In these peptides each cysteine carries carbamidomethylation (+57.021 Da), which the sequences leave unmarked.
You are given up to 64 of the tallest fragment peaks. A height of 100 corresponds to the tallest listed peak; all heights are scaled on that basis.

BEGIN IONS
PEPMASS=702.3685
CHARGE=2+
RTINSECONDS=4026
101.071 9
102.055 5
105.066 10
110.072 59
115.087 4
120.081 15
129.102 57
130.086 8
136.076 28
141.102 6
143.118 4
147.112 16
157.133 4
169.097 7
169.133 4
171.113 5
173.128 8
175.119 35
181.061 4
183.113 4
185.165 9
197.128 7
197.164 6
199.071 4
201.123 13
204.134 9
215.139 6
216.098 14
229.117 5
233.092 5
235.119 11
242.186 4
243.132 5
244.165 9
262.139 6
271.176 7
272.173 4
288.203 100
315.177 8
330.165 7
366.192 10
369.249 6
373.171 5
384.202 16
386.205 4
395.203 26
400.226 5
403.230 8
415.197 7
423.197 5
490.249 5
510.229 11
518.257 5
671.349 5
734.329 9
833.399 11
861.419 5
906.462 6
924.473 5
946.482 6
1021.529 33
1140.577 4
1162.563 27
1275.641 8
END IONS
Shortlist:
  KLSELVTDDDIR [0.90]
Chemical formula: C59H102N16O23; Precursor error: -5.6 ppm; Backbone bonds with an ion: 9 of 11; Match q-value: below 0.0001; Protein match: Putative malic enzyme (A0A3Q0KMA4); Residues: 489-500; Organism: Schistosoma mansoni
Ion assignments:
175.119	y1
288.203	y2
403.230	y3
518.257	y4
734.329	y6
833.399	y7
946.482	y8
1162.563	y10
1275.641	y11
242.186	b2
271.176	y2-NH3
386.205	y3-NH3
330.165	LSE internal
102.055	imm E

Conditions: The sample is from Schistosoma mansoni. The sample: material: male head; time: adult, 45 days after mouse infection; sex: male. The protease here was trypsin.